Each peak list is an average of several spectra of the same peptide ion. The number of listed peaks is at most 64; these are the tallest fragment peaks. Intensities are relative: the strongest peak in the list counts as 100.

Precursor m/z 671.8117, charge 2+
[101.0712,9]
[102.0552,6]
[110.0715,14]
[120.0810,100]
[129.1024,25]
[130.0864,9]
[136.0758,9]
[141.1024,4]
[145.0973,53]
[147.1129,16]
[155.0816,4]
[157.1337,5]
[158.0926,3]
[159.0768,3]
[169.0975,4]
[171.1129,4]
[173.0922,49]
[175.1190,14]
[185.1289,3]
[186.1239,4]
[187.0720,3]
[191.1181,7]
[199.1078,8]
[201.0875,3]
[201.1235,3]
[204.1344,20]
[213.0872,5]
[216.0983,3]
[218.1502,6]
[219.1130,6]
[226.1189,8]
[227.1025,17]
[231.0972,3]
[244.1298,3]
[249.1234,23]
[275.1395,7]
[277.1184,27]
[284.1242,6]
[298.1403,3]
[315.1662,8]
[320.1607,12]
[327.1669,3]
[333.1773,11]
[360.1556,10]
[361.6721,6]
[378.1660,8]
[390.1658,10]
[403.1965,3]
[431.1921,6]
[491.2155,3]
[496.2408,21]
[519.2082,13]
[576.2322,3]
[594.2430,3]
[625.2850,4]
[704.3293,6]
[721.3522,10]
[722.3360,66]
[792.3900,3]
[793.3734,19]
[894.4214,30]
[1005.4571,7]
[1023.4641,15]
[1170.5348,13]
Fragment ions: 147.1129 y1 +K, 204.1344 y2 +G, 333.1773 y3 +E, 496.2408 y4 +Y, 625.2850 y5 +Q[+0.9840], 722.3360 y6 +P, 361.6721 y6++, 793.3734 y7 +A, 894.4214 y8 +T, 1023.4641 y9 +E, 1170.5348 y10 +F, 173.0922 b2 +TA, 320.1607 b3 +F, 129.1024 y1-H2O, 130.0864 y1-NH3, 186.1239 y2-H2O, 315.1662 y3-H2O, 704.3293 y6-H2O, 1005.4571 y9-H2O, 155.0816 b2-H2O, 431.1921 b4-H2O, 145.0973 a2, 141.1024 int(AP-CO), 159.0768 int(EG-CO), 169.0975 int(AP), 187.0720 int(EG), 191.1181 int(AF-CO), 199.1078 int(PQ[+0.9840]-CO), 213.0872 int(ET-H2O), 219.1130 int(AF), 227.1025 int(PQ[+0.9840]), 231.0972 int(ET), 249.1234 int(FE-CO), 277.1184 int(FE), 298.1403 int(APQ[+0.9840]), 360.1556 int(FET-H2O), 378.1660 int(FET), 390.1658 int(PQ[+0.9840]Y), 519.2082 int(PQ[+0.9840]YE), 576.2322 int(PQ[+0.9840]YEG), 102.0552 immonium E, 120.0810 immonium F, 136.0758 immonium Y
ID: TAFETAPQ[+0.9840]YEGK
ID confidence: firm
Modified residues: deamidation on Q8
Calculated mass: 1341.6089 Da
Explained intensity: 85%

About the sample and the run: This sample is of Escherichia coli origin. Precursors were fragmented using HCD.